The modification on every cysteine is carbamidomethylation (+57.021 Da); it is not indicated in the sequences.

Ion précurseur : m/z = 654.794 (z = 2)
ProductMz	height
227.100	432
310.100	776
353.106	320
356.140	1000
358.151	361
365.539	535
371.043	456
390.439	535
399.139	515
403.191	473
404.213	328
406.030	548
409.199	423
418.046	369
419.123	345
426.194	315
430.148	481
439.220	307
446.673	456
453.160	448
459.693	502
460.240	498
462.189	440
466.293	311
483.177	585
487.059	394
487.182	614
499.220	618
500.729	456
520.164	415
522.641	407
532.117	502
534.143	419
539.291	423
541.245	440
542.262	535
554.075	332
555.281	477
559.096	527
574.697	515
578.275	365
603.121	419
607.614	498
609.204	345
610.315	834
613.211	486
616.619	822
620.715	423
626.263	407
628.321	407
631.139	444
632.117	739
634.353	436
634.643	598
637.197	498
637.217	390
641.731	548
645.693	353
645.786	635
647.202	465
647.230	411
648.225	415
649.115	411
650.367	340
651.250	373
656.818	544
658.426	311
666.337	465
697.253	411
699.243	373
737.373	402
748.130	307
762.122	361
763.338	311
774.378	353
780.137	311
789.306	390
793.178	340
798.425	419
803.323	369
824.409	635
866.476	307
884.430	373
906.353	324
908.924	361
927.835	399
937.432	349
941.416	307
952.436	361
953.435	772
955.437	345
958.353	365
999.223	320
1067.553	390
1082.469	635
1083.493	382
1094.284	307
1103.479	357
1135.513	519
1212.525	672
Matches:
- PEEESAYVAGEK - medium
Assigned peaks: [(227.100, "b2"), (356.140, "b3"), (404.213, "y4"), (645.786, "precursor-H2O^2"), (666.337, "y6"), (737.373, "y7"), (824.409, "y8"), (953.435, "y9")]

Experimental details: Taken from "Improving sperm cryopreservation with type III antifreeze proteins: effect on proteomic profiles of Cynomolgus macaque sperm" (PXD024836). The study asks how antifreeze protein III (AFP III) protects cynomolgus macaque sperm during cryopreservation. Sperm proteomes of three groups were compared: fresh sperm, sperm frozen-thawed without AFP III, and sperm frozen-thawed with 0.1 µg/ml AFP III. Recorded for this sample: organism: Macaca fascicularis; material: sperm. Enzymatic digestion was performed using trypsin. Spectra from timsTOF Pro.